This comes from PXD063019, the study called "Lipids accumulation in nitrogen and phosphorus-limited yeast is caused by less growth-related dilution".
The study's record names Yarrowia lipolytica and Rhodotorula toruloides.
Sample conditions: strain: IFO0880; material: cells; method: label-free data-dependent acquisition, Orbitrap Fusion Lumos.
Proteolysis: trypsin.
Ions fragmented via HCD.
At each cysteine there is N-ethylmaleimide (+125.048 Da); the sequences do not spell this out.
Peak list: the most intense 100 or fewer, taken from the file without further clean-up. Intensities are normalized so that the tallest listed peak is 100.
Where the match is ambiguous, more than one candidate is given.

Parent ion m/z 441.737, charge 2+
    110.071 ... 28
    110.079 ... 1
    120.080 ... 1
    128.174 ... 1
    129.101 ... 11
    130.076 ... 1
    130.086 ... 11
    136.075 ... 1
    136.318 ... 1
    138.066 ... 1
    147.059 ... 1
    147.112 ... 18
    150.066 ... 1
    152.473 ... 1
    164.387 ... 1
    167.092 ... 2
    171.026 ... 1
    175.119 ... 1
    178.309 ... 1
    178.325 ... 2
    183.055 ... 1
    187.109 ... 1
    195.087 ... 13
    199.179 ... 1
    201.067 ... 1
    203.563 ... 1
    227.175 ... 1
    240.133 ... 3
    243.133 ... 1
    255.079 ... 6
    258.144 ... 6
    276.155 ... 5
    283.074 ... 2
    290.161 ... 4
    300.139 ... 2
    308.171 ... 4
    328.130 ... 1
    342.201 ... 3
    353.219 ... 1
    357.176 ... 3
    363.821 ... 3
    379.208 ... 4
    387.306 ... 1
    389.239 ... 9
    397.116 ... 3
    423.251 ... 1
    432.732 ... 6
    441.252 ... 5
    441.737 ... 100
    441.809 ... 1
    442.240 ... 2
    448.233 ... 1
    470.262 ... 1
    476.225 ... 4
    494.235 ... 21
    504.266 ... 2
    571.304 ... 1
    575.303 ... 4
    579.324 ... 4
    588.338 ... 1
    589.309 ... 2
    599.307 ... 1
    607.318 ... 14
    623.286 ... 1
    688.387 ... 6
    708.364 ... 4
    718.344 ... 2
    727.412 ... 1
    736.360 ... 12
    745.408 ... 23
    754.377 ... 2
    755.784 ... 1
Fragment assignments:
| m/z | ion |
|---|---|
| 147.112 | y1 +K |
| 276.155 | y2 +E |
| 389.239 | y3 +L |
| 504.266 | y4 +D |
| 575.303 | y5 +A |
| 688.387 | y6 +L |
| 745.408 | y7 +G |
| 195.087 | b2 +HG |
| 308.171 | b3 +L |
| 379.208 | b4 +A |
| 494.235 | b5 +D |
| 607.318 | b6 +L |
| 736.360 | b7 +E |
| 129.101 | y1-H2O |
| 130.086 | y1-NH3 |
| 258.144 | y2-H2O |
| 290.161 | b3-H2O |
| 476.225 | b5-H2O |
| 589.309 | b6-H2O |
| 718.344 | b7-H2O |
| 167.092 | a2 |
| 579.324 | a6 |
| 708.364 | a7 |
| 432.732 | precursor-H2O^2 |
| 441.737 | precursor^2 |
| 243.133 | internal-LE |
| 357.176 | internal-GLAD |
| 110.071 | immonium H |
| 442.240 | precursor^2 iso1 |
Candidate peptides: {"HGLADLEK": "99%"}
Modifications: none
Explained intensity: 85%
Bond coverage: 7 of 7
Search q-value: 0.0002
Observed mass: 881.459 Da
Residues the ladder does not order: none